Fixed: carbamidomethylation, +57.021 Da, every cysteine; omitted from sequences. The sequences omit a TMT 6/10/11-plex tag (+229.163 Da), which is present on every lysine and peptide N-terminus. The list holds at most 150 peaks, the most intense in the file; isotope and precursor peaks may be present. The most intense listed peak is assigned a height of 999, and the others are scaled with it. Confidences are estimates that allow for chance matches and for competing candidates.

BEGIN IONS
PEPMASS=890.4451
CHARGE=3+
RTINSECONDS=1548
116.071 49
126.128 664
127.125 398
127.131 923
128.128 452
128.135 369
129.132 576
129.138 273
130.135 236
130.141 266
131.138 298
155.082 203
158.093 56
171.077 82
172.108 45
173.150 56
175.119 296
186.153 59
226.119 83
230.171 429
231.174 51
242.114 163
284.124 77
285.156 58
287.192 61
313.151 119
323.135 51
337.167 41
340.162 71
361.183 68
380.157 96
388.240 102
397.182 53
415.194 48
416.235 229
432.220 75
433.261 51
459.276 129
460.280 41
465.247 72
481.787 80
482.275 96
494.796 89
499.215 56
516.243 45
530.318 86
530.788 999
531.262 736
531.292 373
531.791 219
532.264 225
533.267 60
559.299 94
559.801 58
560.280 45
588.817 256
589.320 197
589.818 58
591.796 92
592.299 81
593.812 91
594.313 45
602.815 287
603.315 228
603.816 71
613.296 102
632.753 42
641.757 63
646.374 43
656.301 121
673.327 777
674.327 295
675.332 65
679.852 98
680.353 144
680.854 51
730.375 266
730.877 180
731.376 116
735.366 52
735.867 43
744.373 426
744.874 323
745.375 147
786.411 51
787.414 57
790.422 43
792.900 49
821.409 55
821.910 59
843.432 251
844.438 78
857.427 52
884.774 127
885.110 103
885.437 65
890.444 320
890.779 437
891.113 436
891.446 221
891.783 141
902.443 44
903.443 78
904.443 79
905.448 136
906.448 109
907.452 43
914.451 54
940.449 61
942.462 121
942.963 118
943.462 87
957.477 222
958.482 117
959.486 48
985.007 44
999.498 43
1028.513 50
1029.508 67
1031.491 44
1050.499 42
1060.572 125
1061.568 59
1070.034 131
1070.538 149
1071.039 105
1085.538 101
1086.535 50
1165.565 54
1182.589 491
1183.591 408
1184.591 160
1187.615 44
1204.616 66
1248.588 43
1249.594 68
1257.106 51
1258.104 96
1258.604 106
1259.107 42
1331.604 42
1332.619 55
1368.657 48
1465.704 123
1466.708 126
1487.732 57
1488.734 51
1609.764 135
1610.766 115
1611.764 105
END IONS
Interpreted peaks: 530.788 b6^2, 127.131 reporter, 673.327 y7, 531.262 b3, 126.128 reporter, 129.132 reporter, 1182.589 y13, 128.128 reporter, 890.779 precursor^3 13C, 891.113 precursor^3 13C2, 230.171 cleaved tag, 744.373 b11^2, 1183.591 y13 13C, 127.125 reporter, 531.292 b6^2 13C, 128.135 reporter, 744.874 b11^2 13C, 890.444 precursor^3, 131.138 reporter, 175.119 y1, 674.327 y7 13C, 602.815 b8^2, 129.138 reporter, 130.141 reporter, 843.432 y9, 130.135 reporter, 416.235 b2, 603.315 b8^2 13C, 532.264 b3 13C, 957.477 y10, 891.446 precursor^3 13C3, 531.791 b6^2 13C2, 155.082 PG internal, 242.114 GSP internal, 1184.591 y13 13C2, 1070.538 y21^2 13C, 745.375 b11^2 13C2, 680.353 b10^2 13C, 1609.764 y18, 1070.034 y21^2, 884.774 precursor-NH3^3, 1466.708 y16 13C, 1060.572 b6, 1465.704 y16, 656.301 y7-NH3, 942.462 b16^2, 313.151 P[Oxidation]GAA internal, 942.963 b16^2 13C, 958.482 y10 13C, 1610.766 y18 13C, 1611.764 y18 13C2, 1071.039 y21^2 13C2, 885.110 precursor-NH3^3 13C, 388.240 a2, 1085.538 y12, 679.852 b10^2, 559.299 b7^2, 591.796 y13^2, 593.812 b8-H2O^2, 943.462 b16^2 13C2, 530.318 DGK internal, 226.119 PGA internal, 171.077 P[Oxidation]G internal, 592.299 y13^2 13C, 844.438 y9 13C, 284.124 PGE internal, 432.220 y4, 340.162 PGAN internal, 603.816 b8^2 13C2, 361.183 y3, 1204.616 b8, 675.332 y7 13C2, 885.437 precursor-NH3^3 13C2, 287.192 b1, 940.449 y10-NH3, 533.267 b3 13C2, 821.910 b13^2 13C, 1061.568 b6 13C, 559.801 b7^2 13C, 285.156 NGL internal, 1487.732 b11, 158.093 y1-NH3, 499.215 P[Oxidation]GAAGE internal, 821.409 b13^2, 1165.565 y13-NH3, 397.182 PGANG internal, 735.366 b11-H2O^2, 680.854 b10^2 13C2, 786.411 y8, 1488.734 b11 13C, 231.174 cleaved tag 13C, 1086.535 y12 13C, 1028.513 y11, 792.900 b12^2, 1368.657 y15, 415.194 y4-NH3, 959.486 y10 13C2, 594.313 b8-H2O^2 13C, 560.280 y6, 735.867 b11-H2O^2 13C, 337.167 y7^2
Interpretation: GEDGKDGSPGEPGANGLP[Oxidation]GAAGER (90%)
Modifications: oxidation on P18
Formula: C104[13C]8H179N31[15N]2O42
Error: +1.5 ppm
Bonds covered: 19 of 23
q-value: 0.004
Protein match: Collagen alpha-1(III) chain (Col3a1, P08121)
Species: Mus musculus
Order taken from the database: G4-D6, G19-A20, G22-E23

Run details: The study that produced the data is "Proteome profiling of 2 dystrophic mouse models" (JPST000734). This one is from Mus musculus. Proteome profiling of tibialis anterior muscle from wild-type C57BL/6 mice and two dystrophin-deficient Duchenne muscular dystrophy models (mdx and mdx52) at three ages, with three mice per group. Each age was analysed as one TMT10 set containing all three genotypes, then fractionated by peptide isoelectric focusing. Conditions of this sample: strain: C57BL/6 background; material: tibialis anterior muscle; health: mixed: healthy and Duchenne muscular dystrophy models; multiplexed genotypes: wild type, mdx, mdx52 (3 mice each); fraction: IEF fraction 25. Proteins were digested with trypsin. These are HCD spectra acquired on Q Exactive.